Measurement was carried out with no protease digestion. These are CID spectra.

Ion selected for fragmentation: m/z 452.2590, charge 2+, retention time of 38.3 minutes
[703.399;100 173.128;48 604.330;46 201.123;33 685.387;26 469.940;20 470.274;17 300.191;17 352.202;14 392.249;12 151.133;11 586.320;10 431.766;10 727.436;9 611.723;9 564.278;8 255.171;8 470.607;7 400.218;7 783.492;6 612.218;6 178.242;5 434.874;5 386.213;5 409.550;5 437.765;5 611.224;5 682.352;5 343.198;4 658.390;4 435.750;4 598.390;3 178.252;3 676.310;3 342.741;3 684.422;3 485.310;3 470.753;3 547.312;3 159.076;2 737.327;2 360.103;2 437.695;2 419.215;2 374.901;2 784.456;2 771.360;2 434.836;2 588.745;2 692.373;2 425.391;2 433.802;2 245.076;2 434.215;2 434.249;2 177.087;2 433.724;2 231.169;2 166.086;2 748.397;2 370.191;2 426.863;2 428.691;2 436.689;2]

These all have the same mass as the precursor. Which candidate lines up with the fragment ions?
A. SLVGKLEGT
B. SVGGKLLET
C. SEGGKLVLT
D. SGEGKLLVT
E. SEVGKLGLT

A, that is, SLVGKLEGT. Ion matches (b and y): 12 for A, 1 for B, 1 for C, 3 for D and 1 for E.

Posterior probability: 0.99
Fragment ions: 703.399 y7; 173.128 a2; 604.330 y6; 201.123 b2; 685.387 y7-H2O; 300.191 b3; 352.202 y7²⁺; 586.320 y6-H2O; 727.436 b7; 343.198 y7-H2O²⁺; 598.390 b6; 485.310 b5; 547.312 y5; 159.076 y2-H2O; 419.215 y4; 784.456 b8; 177.087 y2